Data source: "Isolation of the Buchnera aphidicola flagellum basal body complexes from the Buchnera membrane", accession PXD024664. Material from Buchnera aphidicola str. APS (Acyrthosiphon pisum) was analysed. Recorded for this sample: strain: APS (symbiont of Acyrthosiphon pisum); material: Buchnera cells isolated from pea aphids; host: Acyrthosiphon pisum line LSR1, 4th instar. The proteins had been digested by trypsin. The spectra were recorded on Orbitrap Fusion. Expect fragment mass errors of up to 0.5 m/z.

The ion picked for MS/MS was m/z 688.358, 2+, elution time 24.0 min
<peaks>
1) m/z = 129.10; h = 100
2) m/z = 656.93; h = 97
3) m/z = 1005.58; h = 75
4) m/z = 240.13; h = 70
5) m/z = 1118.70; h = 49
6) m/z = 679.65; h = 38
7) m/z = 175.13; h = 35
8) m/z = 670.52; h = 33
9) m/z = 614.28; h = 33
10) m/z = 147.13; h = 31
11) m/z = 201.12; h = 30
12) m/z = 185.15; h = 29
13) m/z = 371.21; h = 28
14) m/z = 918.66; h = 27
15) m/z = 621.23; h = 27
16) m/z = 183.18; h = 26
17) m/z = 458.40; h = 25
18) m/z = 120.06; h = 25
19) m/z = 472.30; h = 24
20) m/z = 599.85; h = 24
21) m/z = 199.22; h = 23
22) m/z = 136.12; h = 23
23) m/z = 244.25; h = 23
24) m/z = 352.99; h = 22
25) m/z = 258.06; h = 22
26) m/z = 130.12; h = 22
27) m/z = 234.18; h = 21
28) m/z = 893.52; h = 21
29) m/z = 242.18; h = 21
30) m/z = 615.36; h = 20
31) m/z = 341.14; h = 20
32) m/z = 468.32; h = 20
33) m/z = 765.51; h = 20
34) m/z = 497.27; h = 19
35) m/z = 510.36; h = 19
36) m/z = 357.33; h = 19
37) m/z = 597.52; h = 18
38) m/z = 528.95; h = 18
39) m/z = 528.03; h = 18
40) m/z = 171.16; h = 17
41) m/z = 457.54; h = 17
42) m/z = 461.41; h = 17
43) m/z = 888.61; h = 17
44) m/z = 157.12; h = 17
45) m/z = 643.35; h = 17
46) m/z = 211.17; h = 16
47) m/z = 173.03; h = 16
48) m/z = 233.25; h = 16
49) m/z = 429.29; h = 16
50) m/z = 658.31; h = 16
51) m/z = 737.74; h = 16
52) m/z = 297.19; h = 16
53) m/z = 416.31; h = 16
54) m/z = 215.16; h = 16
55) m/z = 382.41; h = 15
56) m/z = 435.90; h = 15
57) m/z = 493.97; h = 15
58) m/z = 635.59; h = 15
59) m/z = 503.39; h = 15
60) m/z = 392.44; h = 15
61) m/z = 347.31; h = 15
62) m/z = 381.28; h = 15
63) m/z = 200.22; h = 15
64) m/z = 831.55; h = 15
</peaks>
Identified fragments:
147.13 → y1
234.18 → y2
347.31 → y3
510.36 → y4
831.55 → y7
416.31 → y7++
918.66 → y8
1005.58 → y9
503.39 → y9++
1118.70 → y10
258.06 → b2
371.21 → b3
458.40 → b4
129.10 → y1-H2O
240.13 → b2-H2O
614.28 → b6-H2O
679.65 → prec-H2O++
120.06 → imm F
136.12 → imm Y
Leading candidate: EKISSSSFYLSK, probability 99%
Modifications: none
Theoretical neutral mass: 1374.7031 Da
Bonds covered: 8 of 11
Protein match: Histidinol dehydrogenase (hisD, P57201)
Measured neutral mass: 1374.701 Da